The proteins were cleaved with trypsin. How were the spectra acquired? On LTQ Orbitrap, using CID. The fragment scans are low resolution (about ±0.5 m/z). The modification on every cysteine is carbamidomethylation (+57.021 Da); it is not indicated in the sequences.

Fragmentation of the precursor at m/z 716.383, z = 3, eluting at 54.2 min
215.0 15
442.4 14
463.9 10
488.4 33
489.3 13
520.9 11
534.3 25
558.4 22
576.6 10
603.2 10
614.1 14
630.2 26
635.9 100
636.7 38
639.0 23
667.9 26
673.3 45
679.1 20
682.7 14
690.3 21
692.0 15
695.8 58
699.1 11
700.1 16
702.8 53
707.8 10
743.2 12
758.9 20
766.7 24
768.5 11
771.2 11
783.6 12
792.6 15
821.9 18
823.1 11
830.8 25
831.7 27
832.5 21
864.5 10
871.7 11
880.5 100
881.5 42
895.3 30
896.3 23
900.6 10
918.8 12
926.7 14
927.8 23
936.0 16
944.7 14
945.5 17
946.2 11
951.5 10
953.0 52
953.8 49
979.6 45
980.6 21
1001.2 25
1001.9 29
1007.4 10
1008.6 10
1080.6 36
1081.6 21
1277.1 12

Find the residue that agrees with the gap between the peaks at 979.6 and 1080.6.
The residue matching the gap of 101.0 is threonine (T), residue mass 101.0.

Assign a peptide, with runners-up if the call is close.
IENEKEKPVTVNYDELVK
Match probability: 99%

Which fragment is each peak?
488.4	y4
880.5	y7
979.6	y8
1080.6	y9
639.0	y11 2+
702.8	y12 2+
831.7	y14 2+
953.0	y16 2+
635.9	y16 3+
679.1	y17 3+
871.7	b7
534.3	b9 2+
830.8	b14 2+
895.3	b15 2+
1001.2	b17 2+
682.7	b12-H2O 2+
951.5	b16 2+ or b8-NH3
489.3	y4 isotope
881.5	y7 isotope
980.6	y8 isotope
1081.6	y9 isotope

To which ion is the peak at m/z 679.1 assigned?
That's y17 3+ at m/z 679.1, in other words the last 17 residues (ENEKEKPVTVNYDELVK), charge 3+.

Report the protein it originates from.
ABC-type sugar transport system, periplasmic component (CUJ84_pRLN4000274, A0A2K9ZIH5, Rhizobium leguminosarum), residues 572 to 589; it is shared, with other genes numbering 8.

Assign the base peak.
m/z 635.9 is due to y16 3+, that is, the last 16 residues (NEKEKPVTVNYDELVK), charge 3+.